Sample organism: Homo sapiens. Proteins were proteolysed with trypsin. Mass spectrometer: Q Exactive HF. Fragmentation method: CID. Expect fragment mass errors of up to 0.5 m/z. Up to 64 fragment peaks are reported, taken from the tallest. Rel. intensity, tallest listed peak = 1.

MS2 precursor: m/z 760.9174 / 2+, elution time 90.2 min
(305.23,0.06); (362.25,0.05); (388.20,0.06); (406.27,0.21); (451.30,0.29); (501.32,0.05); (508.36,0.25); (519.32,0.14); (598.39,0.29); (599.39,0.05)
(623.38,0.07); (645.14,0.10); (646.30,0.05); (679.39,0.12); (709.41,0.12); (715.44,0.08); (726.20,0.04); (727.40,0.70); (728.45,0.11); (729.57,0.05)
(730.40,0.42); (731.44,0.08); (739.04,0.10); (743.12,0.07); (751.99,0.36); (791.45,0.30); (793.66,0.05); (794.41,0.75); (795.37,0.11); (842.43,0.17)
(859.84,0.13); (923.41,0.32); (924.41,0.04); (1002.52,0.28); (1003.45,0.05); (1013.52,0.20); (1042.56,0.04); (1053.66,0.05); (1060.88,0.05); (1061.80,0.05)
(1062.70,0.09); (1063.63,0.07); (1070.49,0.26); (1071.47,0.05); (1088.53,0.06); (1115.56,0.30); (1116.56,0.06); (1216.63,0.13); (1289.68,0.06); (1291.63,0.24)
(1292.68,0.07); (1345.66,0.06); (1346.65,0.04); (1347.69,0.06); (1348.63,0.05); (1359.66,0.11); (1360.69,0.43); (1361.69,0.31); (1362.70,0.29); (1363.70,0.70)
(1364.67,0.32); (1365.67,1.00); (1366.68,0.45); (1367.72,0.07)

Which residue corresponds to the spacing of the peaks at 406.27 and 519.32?
Observed difference: 113.05. Matching residue: leucine or isoleucine (L/I). Residue mass: 113.08.

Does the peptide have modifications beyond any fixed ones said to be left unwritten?
Yes, the following: a TMTpro tag on the N-terminus, carbamidomethylation on C3 and a TMTpro tag on K7.

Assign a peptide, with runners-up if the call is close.
[TMTpro]-TLC[Carbamidomethyl]DEFK[TMTpro]
Conf.: almost certain

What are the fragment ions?
451.30 y1
598.39 y2
727.40 y3
842.43 y4
1002.52 y5
1115.56 y6
406.27 b1
519.32 b2
679.39 b3
794.41 b4
923.41 b5
1070.49 b6
709.41 y3-H2O
501.32 b2-H2O
1042.56 a6
751.99 p-H2O++
599.39 y2 13C
728.45 y3 13C
795.37 b4 13C
924.41 b5 13C
1003.45 y5 13C
1071.47 b6 13C
1116.56 y6 13C